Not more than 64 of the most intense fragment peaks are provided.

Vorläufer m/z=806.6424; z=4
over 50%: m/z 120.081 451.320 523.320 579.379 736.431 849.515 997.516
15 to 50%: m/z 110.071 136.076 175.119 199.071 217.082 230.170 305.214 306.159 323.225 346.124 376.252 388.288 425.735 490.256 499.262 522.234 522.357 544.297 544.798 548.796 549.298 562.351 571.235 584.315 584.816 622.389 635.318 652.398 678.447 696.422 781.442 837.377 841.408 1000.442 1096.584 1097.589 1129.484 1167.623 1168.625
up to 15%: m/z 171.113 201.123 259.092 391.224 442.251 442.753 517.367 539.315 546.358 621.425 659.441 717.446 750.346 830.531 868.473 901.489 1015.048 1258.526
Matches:
1) [TMTpro]-AFVNLPTENELTFNAEEYSDISEMR, 99%
Molecular formula: C135[13C]7H216N32[15N]2O49S
Calculated mass: 3222.5352 Da
Explained intensity: 37%
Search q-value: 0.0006
Protein: Nck-associated protein 1 (NCKAP1, Q9Y2A7)
Residues the ladder does not order: P6-A15, S22-E23
Identified fragments: 175.12 -> y1; 306.16 -> y2; 522.23 -> y4; 635.32 -> y5; 750.35 -> y6; 837.38 -> y7; 1000.44 -> y8; 1129.48 -> y9; 1258.53 -> y10; 376.25 -> b1; 523.32 -> b2; 622.39 -> b3; 736.43 -> b4; 849.52 -> b5; 571.24 -> internal PTENE; 120.08 -> F immonium; 136.08 -> Y immonium; 305.21 -> cleaved tag
Looks chimeric with: [TMTpro]-AYLESEVAISEELVQK[TMTpro], charge 3, m/z 806.12; its peaks: 451.32 -> y1; 539.32 -> b2; 579.38 -> y2; 652.40 -> b3; 678.45 -> y3; 781.44 -> b4; 868.47 -> b5; 997.52 -> b6; 1096.58 -> b7; 1167.62 -> b8

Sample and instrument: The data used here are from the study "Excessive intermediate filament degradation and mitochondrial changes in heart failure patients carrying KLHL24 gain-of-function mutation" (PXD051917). The specimen is from Homo sapiens. For digestion, trypsin was used. Fragment spectra were generated by HCD and measured on Orbitrap Exploris 480.